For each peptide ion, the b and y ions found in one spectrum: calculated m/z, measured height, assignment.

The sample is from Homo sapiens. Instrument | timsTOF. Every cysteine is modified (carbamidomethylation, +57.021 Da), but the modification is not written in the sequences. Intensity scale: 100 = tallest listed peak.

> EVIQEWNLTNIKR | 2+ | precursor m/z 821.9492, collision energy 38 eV
229.118	84	b2+
303.214	76	y2+
416.298	55	y3+
470.261	77	b4+
530.341	92	y4+
599.304	51	b5+
631.389	70	y5+
744.473	52	y6+
785.383	100	b6+
858.516	56	y7+
899.426	26	b7+
1012.510	32	b8+
1044.595	41	y8+
1173.637	48	y9+
1301.696	31	y10+
1340.684	38	b11+
1414.780	47	y11+

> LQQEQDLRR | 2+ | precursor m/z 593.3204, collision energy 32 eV
242.150	35	b2+
370.208	32	b3+
444.304	100	y3+
499.251	37	b4+
627.310	44	b5+
742.337	32	b6+
816.432	37	y6+
944.491	16	y7+
1011.522	23	b8+
1072.549	28	y8+

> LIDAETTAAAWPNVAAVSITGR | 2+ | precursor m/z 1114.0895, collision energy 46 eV
232.140	100	y2+
333.188	62	y3+
446.272	53	y4+
533.304	38	y5+
542.282	67	b5+
632.373	35	y6+
643.330	21	b6+
703.410	74	y7+
744.377	34	b7+
774.447	55	y8+
815.415	49	b8+
873.515	18	y9+
886.452	31	b9+
957.489	48	b10+
1084.611	79	y11+
1143.568	50	b11+
1240.621	38	b12+
1270.690	23	y12+
1341.727	45	y13+
1412.765	29	y14+
1483.802	23	y15+
1584.849	23	y16+

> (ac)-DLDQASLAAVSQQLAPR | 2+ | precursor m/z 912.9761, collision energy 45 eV
272.172	94	y2+
343.209	100	y3+
386.156	73	b3+
456.293	29	y4+
514.214	64	b4+
584.352	23	y5+
585.251	70	b5+
672.284	34	b6+
712.410	54	y6+
785.368	20	b7+
799.442	27	y7+
856.405	32	b8+
898.510	25	y8+
927.442	32	b9+
969.548	40	y9+
1026.510	59	b10+
1040.585	39	y10+
1153.669	32	y11+
1240.701	68	y12+
1311.738	31	y13+
1369.659	46	b13+
1439.797	38	y14+
1554.823	25	y15+